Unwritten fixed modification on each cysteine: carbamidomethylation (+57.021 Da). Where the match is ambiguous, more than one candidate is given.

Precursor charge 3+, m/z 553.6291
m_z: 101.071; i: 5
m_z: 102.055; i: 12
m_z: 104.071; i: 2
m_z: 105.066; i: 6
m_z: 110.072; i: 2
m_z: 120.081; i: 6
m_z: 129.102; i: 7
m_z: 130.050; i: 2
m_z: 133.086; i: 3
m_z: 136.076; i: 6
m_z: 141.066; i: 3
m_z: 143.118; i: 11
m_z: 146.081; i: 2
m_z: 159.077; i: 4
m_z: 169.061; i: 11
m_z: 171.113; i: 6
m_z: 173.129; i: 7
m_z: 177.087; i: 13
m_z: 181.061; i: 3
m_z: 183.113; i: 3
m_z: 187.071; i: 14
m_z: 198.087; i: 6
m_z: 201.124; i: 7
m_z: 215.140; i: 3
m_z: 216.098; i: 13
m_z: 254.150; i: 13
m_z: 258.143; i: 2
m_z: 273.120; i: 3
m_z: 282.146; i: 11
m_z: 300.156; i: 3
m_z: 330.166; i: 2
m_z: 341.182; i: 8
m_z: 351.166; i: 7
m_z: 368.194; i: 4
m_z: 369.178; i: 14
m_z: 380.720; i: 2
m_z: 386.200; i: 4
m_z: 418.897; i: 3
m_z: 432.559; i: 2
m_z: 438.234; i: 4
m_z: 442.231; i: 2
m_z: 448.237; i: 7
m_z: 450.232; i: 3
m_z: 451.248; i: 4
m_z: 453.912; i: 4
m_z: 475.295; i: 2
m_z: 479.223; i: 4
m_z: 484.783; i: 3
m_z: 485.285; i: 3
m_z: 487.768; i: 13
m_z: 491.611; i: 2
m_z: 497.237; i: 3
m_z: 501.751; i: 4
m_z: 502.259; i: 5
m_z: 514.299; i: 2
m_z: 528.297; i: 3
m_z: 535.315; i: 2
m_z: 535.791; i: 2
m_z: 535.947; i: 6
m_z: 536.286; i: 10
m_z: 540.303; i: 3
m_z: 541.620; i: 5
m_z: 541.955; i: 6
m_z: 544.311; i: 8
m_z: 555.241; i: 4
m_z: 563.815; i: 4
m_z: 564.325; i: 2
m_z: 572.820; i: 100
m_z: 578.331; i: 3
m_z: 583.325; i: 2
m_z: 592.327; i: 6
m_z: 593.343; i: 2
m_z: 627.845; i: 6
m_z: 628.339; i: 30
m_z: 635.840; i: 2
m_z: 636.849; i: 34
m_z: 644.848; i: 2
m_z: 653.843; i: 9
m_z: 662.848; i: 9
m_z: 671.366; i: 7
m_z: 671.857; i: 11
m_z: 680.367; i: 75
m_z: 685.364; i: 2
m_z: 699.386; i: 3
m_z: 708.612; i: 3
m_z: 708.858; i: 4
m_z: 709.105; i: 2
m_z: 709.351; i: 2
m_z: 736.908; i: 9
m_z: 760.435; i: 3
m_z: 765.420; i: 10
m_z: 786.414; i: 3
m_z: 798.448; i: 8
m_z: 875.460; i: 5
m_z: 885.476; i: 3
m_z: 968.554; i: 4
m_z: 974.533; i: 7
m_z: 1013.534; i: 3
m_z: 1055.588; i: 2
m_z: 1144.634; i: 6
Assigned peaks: 177.087 y2, 760.435 y7, 380.720 y7^2, 875.460 y8, 438.234 y8^2, 974.533 y9, 487.768 y9^2, 544.311 y10^2, 1144.634 y11, 572.820 y11^2, 636.849 y12^2, 680.367 y13^2, 453.912 y13^3, 736.908 y14^2, 491.611 y14^3, 765.420 y15^2, 187.071 b2, 300.156 b3, 535.791 y10-NH3^2, 563.815 y11-H2O^2, 627.845 y12-H2O^2, 628.339 y12-NH3^2, 671.366 y13-H2O^2, 671.857 y13-NH3^2, 169.061 b2-H2O, 282.146 b3-H2O, 369.178 b4-H2O, 497.237 b5-H2O, 555.241 b6-NH3, 102.055 a1, 159.077 a2, 143.118 GL-CO internal, 171.113 GL internal, 173.129 LS-CO internal, 183.113 LS-H2O internal, 198.087 SQ-H2O internal, 201.124 LS internal, 216.098 SQ internal, 273.120 SQG internal, 101.071 Q immonium
Best candidate: EGLSQGLVDREKGLSA
P(correct): 99%
Modified residues: none
Calculated monoisotopic mass: 1657.8635 Da
Precursor mass error: +1.2 ppm
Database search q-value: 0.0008
Source protein: Chromogranin-A (CHGA, P10645)
Neutral mass: 1657.865 Da

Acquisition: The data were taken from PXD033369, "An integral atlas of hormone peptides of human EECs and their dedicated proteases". Sample species: Homo sapiens. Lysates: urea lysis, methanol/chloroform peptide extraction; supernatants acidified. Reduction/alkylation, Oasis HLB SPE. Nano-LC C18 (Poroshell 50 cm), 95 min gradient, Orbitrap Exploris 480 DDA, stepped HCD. Sample conditions: genotype: wild type. No enzymatic digestion preceded the measurement of these peptides. Measured on Orbitrap Exploris 480.